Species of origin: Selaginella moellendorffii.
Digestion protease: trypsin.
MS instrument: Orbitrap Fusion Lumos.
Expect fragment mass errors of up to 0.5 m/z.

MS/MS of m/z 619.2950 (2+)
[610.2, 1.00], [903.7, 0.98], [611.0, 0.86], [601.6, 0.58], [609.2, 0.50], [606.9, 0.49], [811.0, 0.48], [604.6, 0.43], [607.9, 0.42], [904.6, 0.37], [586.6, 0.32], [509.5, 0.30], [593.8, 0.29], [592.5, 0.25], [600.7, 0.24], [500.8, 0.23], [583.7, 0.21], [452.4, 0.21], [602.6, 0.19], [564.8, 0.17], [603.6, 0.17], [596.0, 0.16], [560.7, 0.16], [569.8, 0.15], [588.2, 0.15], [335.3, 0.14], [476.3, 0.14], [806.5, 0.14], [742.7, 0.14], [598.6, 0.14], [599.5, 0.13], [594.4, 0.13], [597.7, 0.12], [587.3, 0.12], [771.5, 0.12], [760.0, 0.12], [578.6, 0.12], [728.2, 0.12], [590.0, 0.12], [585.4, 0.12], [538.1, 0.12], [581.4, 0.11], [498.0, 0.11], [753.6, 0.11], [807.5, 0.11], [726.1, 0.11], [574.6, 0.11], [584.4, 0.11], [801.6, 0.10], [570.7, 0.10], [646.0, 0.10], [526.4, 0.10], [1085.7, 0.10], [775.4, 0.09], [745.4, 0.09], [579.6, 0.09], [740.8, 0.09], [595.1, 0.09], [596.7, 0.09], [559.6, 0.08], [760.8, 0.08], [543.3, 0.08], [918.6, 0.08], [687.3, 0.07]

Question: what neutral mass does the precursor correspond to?
It comes to 1236.575 Da, via (m/z − 1.00728) × 2.

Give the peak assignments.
{"335.3": "b3", "452.4": "y8++", "476.3": "y4", "509.5": "y9++", "604.6": "y5", "610.2": "precursor-H2O++", "687.3": "y6-H2O", "745.4": "b7-NH3", "806.5": "y7", "903.7": "y8", "904.6": "y8 13C"}

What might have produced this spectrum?
1) YGNPTTQATER (98%)